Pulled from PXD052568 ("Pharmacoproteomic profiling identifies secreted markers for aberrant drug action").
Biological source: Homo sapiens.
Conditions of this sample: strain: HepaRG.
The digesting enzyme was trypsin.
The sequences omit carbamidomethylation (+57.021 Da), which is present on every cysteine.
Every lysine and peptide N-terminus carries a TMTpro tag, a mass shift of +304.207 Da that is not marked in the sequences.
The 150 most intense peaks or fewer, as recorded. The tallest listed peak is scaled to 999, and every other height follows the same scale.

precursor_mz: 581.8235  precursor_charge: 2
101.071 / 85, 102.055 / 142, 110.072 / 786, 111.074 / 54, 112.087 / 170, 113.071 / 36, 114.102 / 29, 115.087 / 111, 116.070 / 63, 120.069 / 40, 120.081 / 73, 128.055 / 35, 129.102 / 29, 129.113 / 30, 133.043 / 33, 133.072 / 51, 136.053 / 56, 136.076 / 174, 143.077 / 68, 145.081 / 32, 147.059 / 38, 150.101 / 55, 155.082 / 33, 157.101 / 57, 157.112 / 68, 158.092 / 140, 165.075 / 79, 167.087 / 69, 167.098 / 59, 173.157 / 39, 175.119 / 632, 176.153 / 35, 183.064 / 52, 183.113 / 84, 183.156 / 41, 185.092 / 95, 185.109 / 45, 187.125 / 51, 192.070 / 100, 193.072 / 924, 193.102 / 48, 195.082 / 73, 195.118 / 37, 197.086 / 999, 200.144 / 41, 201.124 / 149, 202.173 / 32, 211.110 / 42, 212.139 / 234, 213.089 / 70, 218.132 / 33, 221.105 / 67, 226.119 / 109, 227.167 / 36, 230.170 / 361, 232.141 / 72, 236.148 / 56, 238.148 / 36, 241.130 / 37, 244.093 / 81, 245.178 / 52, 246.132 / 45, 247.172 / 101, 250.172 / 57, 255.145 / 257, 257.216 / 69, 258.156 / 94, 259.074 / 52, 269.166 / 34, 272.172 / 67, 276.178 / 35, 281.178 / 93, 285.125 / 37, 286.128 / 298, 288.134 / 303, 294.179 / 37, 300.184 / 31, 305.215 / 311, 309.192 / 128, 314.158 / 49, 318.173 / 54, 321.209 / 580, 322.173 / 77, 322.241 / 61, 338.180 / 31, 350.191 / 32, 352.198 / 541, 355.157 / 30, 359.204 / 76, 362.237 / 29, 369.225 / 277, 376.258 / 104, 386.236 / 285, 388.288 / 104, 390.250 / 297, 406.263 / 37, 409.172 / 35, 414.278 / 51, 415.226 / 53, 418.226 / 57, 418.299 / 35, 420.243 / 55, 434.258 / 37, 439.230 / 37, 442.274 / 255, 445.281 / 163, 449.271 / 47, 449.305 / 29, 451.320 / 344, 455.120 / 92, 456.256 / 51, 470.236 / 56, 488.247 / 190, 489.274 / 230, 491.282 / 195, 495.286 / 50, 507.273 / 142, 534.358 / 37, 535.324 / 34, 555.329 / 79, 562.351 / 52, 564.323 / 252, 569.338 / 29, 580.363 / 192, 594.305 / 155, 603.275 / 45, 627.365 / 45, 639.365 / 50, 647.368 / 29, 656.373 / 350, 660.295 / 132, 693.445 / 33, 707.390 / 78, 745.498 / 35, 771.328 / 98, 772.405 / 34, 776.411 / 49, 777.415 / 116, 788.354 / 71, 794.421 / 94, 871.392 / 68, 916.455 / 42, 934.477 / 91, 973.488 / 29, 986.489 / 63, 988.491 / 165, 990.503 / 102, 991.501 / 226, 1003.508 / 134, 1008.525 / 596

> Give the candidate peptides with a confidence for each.
SDSLSPPR - 0.99

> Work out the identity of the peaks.
ion	m/z
y(1)	175.12
y(3)-NH3	352.20
y(6)	656.37
cleaved tag	305.22
y(3)	369.23
y(2)-NH3	255.15
immonium R-NH3	112.09
b(3)	594.31
b(2)	507.27
y(1)-NH3	158.09
b(5)	794.42
b(4)	707.39
y(2)	272.17
y(4)	456.26
b(5)-H2O	776.41
y(4)-NH3	439.23
immonium R	129.11
y(5)	569.34

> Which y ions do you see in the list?
y1, y2, y3, y4, y5 and y6.

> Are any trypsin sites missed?
Zero missed sites.